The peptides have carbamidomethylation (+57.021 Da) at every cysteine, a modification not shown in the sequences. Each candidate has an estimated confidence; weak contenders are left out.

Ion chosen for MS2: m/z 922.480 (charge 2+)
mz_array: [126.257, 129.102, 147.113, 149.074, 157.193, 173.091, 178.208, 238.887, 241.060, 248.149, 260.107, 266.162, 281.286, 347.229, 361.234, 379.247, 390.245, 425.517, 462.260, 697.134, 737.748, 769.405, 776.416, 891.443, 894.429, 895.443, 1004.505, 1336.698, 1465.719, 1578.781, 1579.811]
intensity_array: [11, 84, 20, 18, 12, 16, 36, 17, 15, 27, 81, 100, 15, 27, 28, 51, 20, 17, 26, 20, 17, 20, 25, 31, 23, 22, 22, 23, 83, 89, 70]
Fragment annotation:
* 129.102 = y1-H2O
* 147.113 = y1
* 248.149 = b2-H2O
* 266.162 = b2
* 347.229 = y3
* 361.234 = b3-H2O
* 379.247 = b3
* 462.260 = y4
* 769.405 = b6
* 776.416 = y7
* 891.443 = y8
* 1465.719 = y13
Interpretation: HKIENFALDNTVDSLK (very high)
Formula: C81H130N22O27 | Explained intensity: 49% | Cleavages seen: 8 of 15 | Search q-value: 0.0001 | Protein: Ubiquitin-like protein 7 (LOC113503372, A0A7E5WJV0)

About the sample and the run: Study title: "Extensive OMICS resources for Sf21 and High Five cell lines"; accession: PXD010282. The study covers Spodoptera frugiperda and Trichoplusia ni. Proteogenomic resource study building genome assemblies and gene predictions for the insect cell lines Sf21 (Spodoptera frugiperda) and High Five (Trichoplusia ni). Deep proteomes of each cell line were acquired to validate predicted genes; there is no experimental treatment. The sample: strain: High Five; material: cells; extract: tryptic peptides, high pH reversed-phase prefractionated; method: MaxQuant Andromeda peak list, HCD FTMS. Digestion enzyme: trypsin. Multiply charged fragments may be listed at their singly charged m/z, since the data were charge-deconvoluted.